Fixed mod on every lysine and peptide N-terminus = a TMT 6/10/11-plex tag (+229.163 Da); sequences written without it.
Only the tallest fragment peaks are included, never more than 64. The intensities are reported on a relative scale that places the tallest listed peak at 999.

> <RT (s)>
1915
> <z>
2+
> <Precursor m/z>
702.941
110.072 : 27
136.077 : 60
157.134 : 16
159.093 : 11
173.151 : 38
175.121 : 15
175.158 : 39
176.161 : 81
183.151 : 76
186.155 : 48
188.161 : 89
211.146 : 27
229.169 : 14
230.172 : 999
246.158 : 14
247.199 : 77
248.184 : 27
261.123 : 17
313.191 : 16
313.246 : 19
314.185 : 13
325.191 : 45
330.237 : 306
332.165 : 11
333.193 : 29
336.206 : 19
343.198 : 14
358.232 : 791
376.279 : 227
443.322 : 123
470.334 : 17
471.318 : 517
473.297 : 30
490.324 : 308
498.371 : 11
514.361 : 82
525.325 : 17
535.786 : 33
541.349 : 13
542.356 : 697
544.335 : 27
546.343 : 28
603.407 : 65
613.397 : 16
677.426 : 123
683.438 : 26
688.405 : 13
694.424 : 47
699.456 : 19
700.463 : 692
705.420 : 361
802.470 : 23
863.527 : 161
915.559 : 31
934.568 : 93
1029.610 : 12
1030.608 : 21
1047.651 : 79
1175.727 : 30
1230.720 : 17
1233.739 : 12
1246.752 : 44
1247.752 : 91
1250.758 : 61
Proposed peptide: QLAYPINK
Conf.: very high, 99%
Modified residues: only the fixed ones | Calculated monoisotopic mass: 1403.8542 Da | Bond coverage: 7 of 7 | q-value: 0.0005 | Residues the ladder does not order: none
Fragment matches: imm(Y) (136.077), internal-PI-CO (183.151), internal-PI (211.146), cleaved tag (230.172), internal-PIN (325.191), a1+ (330.237), internal-AYP (332.165), b1+ (358.232), y1+ (376.279), a2+ (443.322), b2+ (471.318), y2-NH3+ (473.297), y2+ (490.324), a3+ (514.361), b3-NH3+ (525.325), b3+ (542.356), y3+ (603.407), a4+ (677.426), y4-NH3+ (683.438), precursor-NH3++ (694.424), y4+ (700.463), b4+ (705.420), b5+ (802.470), y5+ (863.527), b6+ (915.559), y6+ (934.568), b7+ (1029.610), y7+ (1047.651)

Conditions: TMT-labelled peptides; LC-MS/MS with Top10 HCD, isolation window 2, stepped collision energy 45, 60 min gradient. Digestion: trypsin. These are HCD spectra.